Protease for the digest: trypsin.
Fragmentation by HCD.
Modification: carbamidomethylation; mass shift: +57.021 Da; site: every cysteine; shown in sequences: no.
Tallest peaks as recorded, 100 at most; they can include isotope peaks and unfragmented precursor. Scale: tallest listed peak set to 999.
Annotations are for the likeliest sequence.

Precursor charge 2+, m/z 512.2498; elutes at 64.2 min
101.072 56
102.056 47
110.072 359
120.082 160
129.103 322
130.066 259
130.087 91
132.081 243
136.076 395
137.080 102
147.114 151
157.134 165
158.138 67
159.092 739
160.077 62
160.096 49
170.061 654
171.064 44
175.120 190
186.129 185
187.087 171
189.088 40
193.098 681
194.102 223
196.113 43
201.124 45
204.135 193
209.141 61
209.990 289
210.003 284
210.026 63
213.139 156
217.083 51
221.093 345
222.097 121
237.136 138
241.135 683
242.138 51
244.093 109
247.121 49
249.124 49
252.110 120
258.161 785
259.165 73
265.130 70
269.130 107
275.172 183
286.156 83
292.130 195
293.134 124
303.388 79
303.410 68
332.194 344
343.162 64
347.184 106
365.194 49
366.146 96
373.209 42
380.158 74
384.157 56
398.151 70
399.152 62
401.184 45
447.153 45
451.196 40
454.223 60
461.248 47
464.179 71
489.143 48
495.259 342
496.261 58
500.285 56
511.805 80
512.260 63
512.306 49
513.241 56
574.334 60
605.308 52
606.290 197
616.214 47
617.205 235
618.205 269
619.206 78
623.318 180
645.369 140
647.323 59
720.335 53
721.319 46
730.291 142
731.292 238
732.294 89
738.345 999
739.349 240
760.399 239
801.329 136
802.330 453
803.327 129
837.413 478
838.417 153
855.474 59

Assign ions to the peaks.
147.114  y1 +K
204.135  y2 +G
275.172  y3 +A
332.194  y4 +G
495.259  y5 +Y
623.318  y6 +Q
738.345  y7 +D
837.413  y8 +V
286.156  b2 +WV
401.184  b3 +D
129.103  y1-18
130.087  y1-17
606.290  y6-17
720.335  y7-18
721.319  y7-17
258.161  a2
292.130  internal-YGA
343.162  internal-VDQ
464.179  internal-DQYG
101.072  imm. Q
136.076  imm. Y
159.092  imm. W
137.080  imm. Y 13C
160.096  imm. W 13C
259.165  a2 13C
496.261  y5 13C
739.349  y7 13C
838.417  y8 13C

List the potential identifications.
* WVDQYGAGK (confidence 99%)

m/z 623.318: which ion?
The ion observed at m/z 623.318 is y6. It represents the last 6 residues (QYGAGK), charge 1+.

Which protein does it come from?
Trifunctional enzyme subunit alpha, mitochondrial (Mtpalpha, Q9V397), residues 733 to 741.